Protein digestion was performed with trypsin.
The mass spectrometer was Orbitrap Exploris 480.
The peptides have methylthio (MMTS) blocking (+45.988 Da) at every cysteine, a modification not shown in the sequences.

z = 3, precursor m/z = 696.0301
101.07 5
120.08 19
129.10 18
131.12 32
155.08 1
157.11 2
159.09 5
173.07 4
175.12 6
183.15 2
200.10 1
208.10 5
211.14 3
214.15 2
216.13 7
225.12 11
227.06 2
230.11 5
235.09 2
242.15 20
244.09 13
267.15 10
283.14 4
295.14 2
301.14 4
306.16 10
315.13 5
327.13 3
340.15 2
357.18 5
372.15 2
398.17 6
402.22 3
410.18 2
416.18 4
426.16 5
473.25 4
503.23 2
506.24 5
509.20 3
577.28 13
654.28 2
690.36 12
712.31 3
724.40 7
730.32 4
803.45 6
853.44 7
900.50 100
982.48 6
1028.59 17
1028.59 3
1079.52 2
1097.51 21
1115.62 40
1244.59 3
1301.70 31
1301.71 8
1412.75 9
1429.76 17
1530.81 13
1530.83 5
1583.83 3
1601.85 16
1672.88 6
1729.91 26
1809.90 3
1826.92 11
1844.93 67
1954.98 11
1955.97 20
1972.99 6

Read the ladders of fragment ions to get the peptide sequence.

Converting the precursor at m/z 696.0301 (3+) to neutral mass gives 2085.068 Da.

y ions in order from the C-terminus, measured from water plus a proton (19.018):
y1 175.12: +156.10 = R
y2 306.16: +131.04 = M
y4 506.24: +200.08 = a mass that would fit A + E
y5 577.28: +71.04 = A
y6 690.36: +113.08 = L/I
y7 803.45: +113.09 = L/I
y8 900.50: +97.05 = P
y9 1028.59: +128.09 = K
y10 1115.62: +87.03 = S
y11 1301.71: +186.09 = W
y12 1429.76: +128.05 = Q
y13 1530.81: +101.05 = T
y14 1601.85: +71.04 = A
y15 1672.88: +71.03 = A
y16 1729.91: +57.03 = G
y17 1844.93: +115.02 = D
y18 1972.99: +128.06 = Q
Last y ion to whole peptide (MH+): 113.09 = L/I

In the b series, reading runs from the N-terminus and begins at a proton (1.007):
b2 242.15: +241.14 = a mass that would fit L/I + Q
b3 357.18: +115.03 = D

Result: LQDGAATQWSKPLLA(200.08 Da)MR, incomplete where a mass is shown. Any L could be I.

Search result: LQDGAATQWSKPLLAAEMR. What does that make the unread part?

200.08 Da is AE, whose residues add up to 200.080.
Its calculated mass is 2085.068 Da, and the precursor gives 2085.068.

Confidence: confident
Annotated peaks:
mz,ion
900.50,y8
1844.93,y17
1115.62,y10
1729.91,y16
242.15,b2
1955.97,y18-NH3
1028.59,y9
1429.76,y12
1601.85,y14
1530.81,y13
577.28,y5
244.09,internal-QD
690.36,y6
1954.98,y18-H2O
225.12,b2-NH3
1826.92,y17-H2O
306.16,y2
1301.71,y11
1672.88,y15
175.12,y1
803.45,y7
1972.99,y18
506.24,y4
159.09,immonium W
315.13,internal-DGAA
357.18,b3
230.11,internal-TQ
101.07,immonium Q
1583.83,y14-H2O
214.15,a2
372.15,internal-QDGA
157.11,y1-H2O
503.23,internal-TQWS
340.15,b3-NH3
200.10,internal-GAA